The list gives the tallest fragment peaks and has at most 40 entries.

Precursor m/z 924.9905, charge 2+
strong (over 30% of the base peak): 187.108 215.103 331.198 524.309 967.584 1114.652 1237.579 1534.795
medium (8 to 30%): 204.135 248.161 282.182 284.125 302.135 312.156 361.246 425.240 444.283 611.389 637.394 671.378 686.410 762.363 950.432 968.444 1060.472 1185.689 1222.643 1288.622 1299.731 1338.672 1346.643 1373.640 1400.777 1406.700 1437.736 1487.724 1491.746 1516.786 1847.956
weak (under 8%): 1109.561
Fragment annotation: a2 at 187.108, b2 at 215.103, PAI internal at 282.182, b3-18 at 284.125, b3 at 302.135, y3 at 331.198, y4 at 444.283, PAILE internal at 524.309, PAILEI internal at 637.394, y6 at 686.410, y9 at 967.584, y10 at 1114.652, y11 at 1185.689, y12 at 1299.731, y13 at 1400.777
Putative IDs: {"VDSFTNAFPAILEIPSK": "confident"}
Mods: none; Chemical formula: C86H133N19O26; Theoretical neutral mass: 1847.9669 Da; Mass error: -0.3 ppm; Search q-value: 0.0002; From protein: V-type proton ATPase subunit F (VMA7, P39111); Taxon: Saccharomyces cerevisiae; Order taken from the database: V1-D2, P9-I11, L12-E13, P15-K17

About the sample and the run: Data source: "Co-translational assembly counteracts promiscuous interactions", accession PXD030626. The sample comes from Saccharomyces cerevisiae. Experimental condition: material: affinity pull-down eluate. The protease here was trypsin. The mass spectrometer used for acquisition was Orbitrap Fusion Lumos. Multiply charged fragments may be listed at their singly charged m/z, since the data were charge-deconvoluted.